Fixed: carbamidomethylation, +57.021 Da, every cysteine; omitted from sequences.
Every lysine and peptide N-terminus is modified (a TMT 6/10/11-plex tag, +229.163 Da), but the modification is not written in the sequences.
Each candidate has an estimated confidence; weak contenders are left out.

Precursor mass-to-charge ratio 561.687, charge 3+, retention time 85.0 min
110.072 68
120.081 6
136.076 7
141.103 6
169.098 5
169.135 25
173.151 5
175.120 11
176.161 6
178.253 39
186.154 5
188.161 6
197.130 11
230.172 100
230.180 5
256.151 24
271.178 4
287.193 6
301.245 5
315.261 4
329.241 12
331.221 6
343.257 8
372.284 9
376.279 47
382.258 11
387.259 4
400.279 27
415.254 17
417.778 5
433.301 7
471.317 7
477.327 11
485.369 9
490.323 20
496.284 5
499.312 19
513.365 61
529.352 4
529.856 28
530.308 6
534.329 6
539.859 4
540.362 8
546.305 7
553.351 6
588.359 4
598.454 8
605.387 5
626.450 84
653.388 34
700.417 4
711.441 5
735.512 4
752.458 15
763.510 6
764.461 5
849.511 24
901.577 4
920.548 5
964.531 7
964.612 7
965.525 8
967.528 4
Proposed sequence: VALLHAPVYNK
Match probability: 99%
Modified residues: only the fixed ones
Chemical formula: C74[13C]8H133N17[15N]2O18
Calculated monoisotopic mass: 1682.0285 Da
Intensity explained: 65%
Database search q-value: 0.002
Neutral mass: 1682.039 Da
Specificity: one end was not made by the enzyme
Residues the ladder does not order: none
Peak labels:
ion	m/z
Imm-H	110.072
Imm-Y	136.076
internal-AP-CO	141.103
internal-AP	169.098
internal-PV-CO	169.135
internal-PV	197.130
whole tag	230.172
a1	301.245
b1	329.241
a2	372.284
y1	376.279
b5 2+	382.258
b2	400.279
b6 2+	417.778
a3	485.369
y2	490.323
b3	513.365
a4	598.454
b4	626.450
y3	653.388
a5	735.512
y4	752.458
b5	763.510
y5	849.511
y6	920.548

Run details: Derived from Desulfitobacterium hafniense DCB-2. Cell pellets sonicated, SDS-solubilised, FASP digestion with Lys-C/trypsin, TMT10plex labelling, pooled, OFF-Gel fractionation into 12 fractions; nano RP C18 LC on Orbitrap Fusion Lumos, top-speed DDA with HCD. Recorded for this sample: strain: DCB-2; material: cells; extract: OFF-Gel peptide fraction; fraction: 12. Proteolysis was carried out with trypsin. Instrument: Orbitrap Fusion Lumos, HCD.